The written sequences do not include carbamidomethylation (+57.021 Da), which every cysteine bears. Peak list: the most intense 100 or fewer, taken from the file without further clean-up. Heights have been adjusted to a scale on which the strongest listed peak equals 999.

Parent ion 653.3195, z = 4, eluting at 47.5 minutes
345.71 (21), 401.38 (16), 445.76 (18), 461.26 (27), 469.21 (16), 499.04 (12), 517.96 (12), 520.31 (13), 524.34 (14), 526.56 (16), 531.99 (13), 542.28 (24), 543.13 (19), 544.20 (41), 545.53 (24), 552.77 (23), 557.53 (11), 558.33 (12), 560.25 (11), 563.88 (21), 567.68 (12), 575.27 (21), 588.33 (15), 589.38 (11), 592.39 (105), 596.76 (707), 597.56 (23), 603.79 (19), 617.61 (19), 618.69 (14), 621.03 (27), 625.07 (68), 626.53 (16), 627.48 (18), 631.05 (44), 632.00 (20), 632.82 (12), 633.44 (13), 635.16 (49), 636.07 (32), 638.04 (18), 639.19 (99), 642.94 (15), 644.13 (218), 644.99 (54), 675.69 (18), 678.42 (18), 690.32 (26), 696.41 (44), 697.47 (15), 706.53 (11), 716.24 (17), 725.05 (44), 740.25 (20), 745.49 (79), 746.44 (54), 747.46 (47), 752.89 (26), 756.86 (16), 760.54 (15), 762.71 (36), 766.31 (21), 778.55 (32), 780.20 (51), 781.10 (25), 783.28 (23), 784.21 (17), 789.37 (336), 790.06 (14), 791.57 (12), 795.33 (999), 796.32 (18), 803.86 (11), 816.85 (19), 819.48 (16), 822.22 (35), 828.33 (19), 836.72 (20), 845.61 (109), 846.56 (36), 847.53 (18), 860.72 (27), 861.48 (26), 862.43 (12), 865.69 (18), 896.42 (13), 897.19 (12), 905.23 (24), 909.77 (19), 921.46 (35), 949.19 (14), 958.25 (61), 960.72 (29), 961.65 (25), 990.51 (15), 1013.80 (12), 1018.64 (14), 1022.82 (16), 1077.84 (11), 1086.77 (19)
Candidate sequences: {"GGLPNKEPQIQEKWDAEDQYHK": 0.99}
Modifications: none; Chemical formula: C115H172N32O38; Monoisotopic mass: 2609.2510 Da; Backbone bonds with an ion: 6 of 21; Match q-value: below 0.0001; Source protein: Isoleucine--tRNA ligase (ileS, A6QG93); Residues: 18-39; Precursor neutral mass: 2609.249 Da; Order not fixed by the main ion series: G1-L3, P4-E7, P8-Q9, I10-K13, W14-E17, Q19-K22
Peak labels: 575.27 [y4], 690.32 [y5], 596.76 [y9^2+], 845.61 [y13^2+], 639.19 [y15^3+], 795.33 [y19^3+], 696.41 [b7], 921.46 [b9], 592.39 [b16-H2O^3+ or b16-NH3^3+], 697.47 [b7 13C]

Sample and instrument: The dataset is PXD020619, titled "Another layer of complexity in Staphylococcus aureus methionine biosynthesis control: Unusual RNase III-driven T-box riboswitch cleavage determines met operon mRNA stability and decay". The origin of the sample is Staphylococcus aureus subsp. aureus str. Newman. The sample: strain: Newman; material: cells; medium: chemically defined medium without methionine; treatment: methionine addition after methionine deprivation; dose: 10 mM methionine; time: 240 min after methionine addition; method: Orbitrap Elite, label-free. Proteins were subjected to digestion with trypsin. Fragmentation technique: CID. Fragment tolerance: 0.5 m/z.